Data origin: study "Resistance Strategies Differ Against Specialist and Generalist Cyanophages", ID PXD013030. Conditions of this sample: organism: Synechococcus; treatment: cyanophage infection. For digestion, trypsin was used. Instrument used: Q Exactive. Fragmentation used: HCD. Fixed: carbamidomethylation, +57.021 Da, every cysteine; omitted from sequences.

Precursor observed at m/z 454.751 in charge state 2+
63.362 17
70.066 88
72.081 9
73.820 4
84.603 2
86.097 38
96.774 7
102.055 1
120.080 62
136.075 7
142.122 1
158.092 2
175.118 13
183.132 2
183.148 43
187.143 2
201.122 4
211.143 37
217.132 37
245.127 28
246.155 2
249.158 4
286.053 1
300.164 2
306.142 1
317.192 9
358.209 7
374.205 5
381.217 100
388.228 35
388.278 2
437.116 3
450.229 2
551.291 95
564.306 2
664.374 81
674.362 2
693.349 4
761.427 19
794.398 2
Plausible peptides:
1) FPLYAAAR, near certain, 99%
Theoretical neutral mass: 907.4916 Da | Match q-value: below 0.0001 | Order not shown by the fragments: none
Explained peaks: 70.066 (imm. P), 86.097 (imm. L/I), 120.080 (imm. F), 136.075 (imm. Y), 158.092 (y1-NH3+), 175.118 (y1+), 183.148 (PL-CO internal), 211.143 (PL internal), 217.132 (a2+), 245.127 (b2+), 246.155 (y2+), 300.164 (y3-NH3+), 306.142 (YAA internal), 317.192 (y3+), 358.209 (b3+), 374.205 (PLY internal), 381.217 (y7++), 388.228 (y4+), 551.291 (y5+), 664.374 (y6+), 761.427 (y7+)